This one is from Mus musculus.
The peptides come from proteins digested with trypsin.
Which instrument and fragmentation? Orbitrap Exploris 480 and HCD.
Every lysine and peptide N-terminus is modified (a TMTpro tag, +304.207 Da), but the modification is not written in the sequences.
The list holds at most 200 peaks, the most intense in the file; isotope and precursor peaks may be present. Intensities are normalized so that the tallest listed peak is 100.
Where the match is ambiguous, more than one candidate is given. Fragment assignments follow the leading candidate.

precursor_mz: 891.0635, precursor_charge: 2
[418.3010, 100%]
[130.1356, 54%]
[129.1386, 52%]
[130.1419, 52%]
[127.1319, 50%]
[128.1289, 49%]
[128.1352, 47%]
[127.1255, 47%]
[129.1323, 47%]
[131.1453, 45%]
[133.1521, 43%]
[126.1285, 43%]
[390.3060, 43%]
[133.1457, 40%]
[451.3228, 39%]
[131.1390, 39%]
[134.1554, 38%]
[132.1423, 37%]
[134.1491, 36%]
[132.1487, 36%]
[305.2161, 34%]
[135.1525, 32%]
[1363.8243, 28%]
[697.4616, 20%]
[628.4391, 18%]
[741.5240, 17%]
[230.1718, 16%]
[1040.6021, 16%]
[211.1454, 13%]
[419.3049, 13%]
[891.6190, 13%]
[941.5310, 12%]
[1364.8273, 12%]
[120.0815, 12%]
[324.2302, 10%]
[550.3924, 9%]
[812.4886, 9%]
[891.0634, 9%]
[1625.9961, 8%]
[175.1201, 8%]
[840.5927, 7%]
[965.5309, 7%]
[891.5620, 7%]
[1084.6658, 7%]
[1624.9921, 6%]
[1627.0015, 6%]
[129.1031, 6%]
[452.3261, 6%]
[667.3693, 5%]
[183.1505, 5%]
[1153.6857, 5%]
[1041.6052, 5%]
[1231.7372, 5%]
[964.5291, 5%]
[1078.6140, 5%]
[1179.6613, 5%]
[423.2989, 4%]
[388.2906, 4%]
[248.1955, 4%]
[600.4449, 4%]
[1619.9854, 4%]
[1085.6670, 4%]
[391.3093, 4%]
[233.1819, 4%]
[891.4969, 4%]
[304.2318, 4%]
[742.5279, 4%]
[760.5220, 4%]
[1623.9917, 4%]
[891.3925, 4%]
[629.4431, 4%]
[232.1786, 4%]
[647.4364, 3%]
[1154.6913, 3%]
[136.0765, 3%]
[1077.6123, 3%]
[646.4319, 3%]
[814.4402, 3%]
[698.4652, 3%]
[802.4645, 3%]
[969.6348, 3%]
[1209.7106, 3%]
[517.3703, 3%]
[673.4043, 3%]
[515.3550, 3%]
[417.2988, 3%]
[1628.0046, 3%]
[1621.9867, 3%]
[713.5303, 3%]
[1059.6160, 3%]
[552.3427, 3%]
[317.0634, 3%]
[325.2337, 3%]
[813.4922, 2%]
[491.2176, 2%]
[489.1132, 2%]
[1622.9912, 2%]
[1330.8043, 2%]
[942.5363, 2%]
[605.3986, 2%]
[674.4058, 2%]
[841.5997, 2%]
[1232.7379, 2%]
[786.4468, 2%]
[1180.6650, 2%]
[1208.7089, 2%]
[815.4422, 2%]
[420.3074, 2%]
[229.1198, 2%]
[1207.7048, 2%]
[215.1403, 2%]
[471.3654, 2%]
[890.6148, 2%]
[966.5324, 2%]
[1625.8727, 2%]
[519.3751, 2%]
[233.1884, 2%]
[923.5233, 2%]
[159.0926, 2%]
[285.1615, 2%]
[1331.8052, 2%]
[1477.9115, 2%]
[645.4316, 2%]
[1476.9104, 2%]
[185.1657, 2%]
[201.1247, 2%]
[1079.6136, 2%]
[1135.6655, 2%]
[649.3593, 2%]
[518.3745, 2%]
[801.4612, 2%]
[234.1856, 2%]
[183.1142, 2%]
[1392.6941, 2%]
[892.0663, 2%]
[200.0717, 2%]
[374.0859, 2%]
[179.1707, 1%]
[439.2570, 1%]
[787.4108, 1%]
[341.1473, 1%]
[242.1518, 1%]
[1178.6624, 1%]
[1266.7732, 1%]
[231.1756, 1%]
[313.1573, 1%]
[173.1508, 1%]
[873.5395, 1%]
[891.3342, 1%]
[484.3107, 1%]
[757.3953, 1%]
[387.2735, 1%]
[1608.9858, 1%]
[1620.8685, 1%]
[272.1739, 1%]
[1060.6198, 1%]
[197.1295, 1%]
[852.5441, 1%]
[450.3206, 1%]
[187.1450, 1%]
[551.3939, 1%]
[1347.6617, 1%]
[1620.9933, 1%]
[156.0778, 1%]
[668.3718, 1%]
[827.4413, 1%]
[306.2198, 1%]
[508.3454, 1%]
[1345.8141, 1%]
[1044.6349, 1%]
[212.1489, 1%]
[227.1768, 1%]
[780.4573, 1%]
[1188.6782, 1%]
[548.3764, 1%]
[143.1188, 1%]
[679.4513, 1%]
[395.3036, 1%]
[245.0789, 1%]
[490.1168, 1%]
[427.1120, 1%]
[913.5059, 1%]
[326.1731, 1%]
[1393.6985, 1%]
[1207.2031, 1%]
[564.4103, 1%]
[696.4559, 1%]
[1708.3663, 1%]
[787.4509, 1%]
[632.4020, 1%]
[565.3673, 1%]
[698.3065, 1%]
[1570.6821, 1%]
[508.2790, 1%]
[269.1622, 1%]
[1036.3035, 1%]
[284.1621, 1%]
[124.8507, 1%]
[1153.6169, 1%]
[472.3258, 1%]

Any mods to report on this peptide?
The answer is no.

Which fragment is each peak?
418.3010 b1 | 130.1356 tag reporter | 129.1386 tag reporter | 130.1419 tag reporter | 127.1319 tag reporter | 128.1289 tag reporter | 128.1352 tag reporter | 127.1255 tag reporter | 129.1323 tag reporter | 131.1453 tag reporter | 133.1521 tag reporter | 126.1285 tag reporter | 390.3060 a1 | 133.1457 tag reporter | 451.3228 y1 | 131.1390 tag reporter | 134.1554 tag reporter | 132.1423 tag reporter | 134.1491 tag reporter | 132.1487 tag reporter | 305.2161 cleaved tag | 135.1525 tag reporter | 1363.8243 y9 | 697.4616 y3 | 628.4391 b3 | 741.5240 b4 | 1040.6021 y6 | 211.1454 internal PL | 419.3049 b1 isotope | 941.5310 y5 | 1364.8273 y9 isotope | 120.0815 imm. F | 324.2302 internal PLI | 550.3924 y2 | 812.4886 y4 | 891.0634 p^2+ | 840.5927 b5 | 1084.6658 b7 | 452.3261 y1 isotope | 667.3693 internal PLIVED | 183.1505 internal PL-28 | 1153.6857 y7 | 1041.6052 y6 isotope | 1231.7372 b8 | 423.2989 internal PLIV | 600.4449 a3 | 1085.6670 b7 isotope | 391.3093 a1 isotope | 742.5279 b4 isotope | 629.4431 b3 isotope | 1154.6913 y7 isotope | 698.4652 y3 isotope | 969.6348 b6 | 673.4043 y9-18^2+ | 515.3550 b2 | 713.5303 a4 | 552.3427 internal PLIVE | 325.2337 internal PLI isotope | 813.4922 y4 isotope | 491.2176 internal VEDF | 1330.8043 b9 | 942.5363 y5 isotope | 841.5997 b5 isotope | 1232.7379 b8 isotope | 420.3074 b1 2nd isotope | 229.1198 internal VE | 923.5233 y5-18 | 1331.8052 b9 isotope | 201.1247 internal VE-28 | 1135.6655 y7-18 | 1266.7732 y8 | 551.3939 y2 isotope | 668.3718 internal PLIVED isotope | 306.2198 cleaved tag isotope | 1345.8141 y9-18 | 212.1489 internal PL isotope | 227.1768 internal LI | 679.4513 y3-18 | 245.0789 internal ED

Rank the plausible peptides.
LPLIVEDFVK 99%